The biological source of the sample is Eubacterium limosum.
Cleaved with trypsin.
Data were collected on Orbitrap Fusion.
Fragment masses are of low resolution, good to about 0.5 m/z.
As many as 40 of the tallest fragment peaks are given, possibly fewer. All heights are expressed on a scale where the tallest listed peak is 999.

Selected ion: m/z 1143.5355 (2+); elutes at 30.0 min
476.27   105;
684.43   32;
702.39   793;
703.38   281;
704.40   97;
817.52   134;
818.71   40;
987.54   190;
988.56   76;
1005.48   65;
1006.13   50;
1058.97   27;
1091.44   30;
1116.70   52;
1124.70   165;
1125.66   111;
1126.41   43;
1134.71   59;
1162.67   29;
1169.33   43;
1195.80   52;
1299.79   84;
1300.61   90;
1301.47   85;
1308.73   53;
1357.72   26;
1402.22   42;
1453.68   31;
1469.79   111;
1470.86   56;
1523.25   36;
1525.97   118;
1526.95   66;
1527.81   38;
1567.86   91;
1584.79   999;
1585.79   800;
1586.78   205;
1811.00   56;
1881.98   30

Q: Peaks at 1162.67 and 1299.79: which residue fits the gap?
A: The residue matching the gap of 137.12 is histidine (H), residue mass 137.06.

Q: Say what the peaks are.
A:
476.27	y4
684.43	y6-H2O
702.39	y6
703.38	y6 iso1
817.52	y7
818.71	y7 iso1
987.54	y9
988.56	y9 iso1
1005.48	y18++
1091.44	b9
1124.70	y10
1125.66	y10 iso1
1162.67	b10
1195.80	y11
1299.79	b11
1308.73	y12
1469.79	b13
1470.86	b13 iso1
1525.97	y14
1526.95	y14 iso1
1567.86	b14-NH3
1584.79	b14
1585.79	b14 iso1
1811.00	b16
1881.98	b17

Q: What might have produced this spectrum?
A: FENIEQGC(+57.02)LAHGIDPEAMVR - 0.99

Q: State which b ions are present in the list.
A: b9, b10, b11, b13, b14, b16 and b17.

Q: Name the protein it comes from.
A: DUF1858 domain-containing protein (B2M23_14835, A0AAC9QW54), residues 39 to 58.

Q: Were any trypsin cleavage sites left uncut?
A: The peptide contains none.